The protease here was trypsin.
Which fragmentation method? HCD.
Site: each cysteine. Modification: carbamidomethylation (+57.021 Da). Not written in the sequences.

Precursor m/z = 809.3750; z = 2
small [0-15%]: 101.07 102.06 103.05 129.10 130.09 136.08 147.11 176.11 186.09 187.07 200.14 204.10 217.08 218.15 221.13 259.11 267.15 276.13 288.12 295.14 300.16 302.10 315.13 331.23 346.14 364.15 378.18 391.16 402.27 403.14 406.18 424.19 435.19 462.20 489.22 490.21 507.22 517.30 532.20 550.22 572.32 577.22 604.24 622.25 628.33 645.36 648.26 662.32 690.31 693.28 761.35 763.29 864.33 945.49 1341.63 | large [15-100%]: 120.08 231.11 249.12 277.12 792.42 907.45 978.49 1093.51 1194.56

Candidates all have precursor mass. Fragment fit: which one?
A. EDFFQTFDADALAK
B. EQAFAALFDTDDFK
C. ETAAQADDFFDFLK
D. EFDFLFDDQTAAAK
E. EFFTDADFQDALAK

Result: E, EFFTDADFQDALAK. Matched b and y ions per candidate: 5 for A, 1 for B, 1 for C, 4 for D and 14 for E.

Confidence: confident
Peak identities:
147.11  y1
218.15  y2
331.23  y3
402.27  y4
517.30  y5
645.36  y6
792.42  y7
907.45  y8
978.49  y9
1093.51  y10
1194.56  y11
1341.63  y12
277.12  b2
424.19  b3
129.10  y1-H2O
130.09  y1-NH3
200.14  y2-H2O
628.33  y6-NH3
662.32  y12-H2O++
259.11  b2-H2O
406.18  b3-H2O
507.22  b4-H2O
622.25  b5-H2O
693.28  b6-H2O
102.06  a1
249.12  a2
187.07  internal DA
217.08  internal TD
267.15  internal FF-CO
276.13  internal FQ
288.12  internal TDA
295.14  internal FF
300.16  internal DAL
302.10  internal DAD
315.13  internal QDA
346.14  internal FTD-H2O
364.15  internal FTD
391.16  internal DFQ
403.14  internal TDAD
435.19  internal FTDA
462.20  internal ADFQ
101.07  imm(Q)
120.08  imm(F)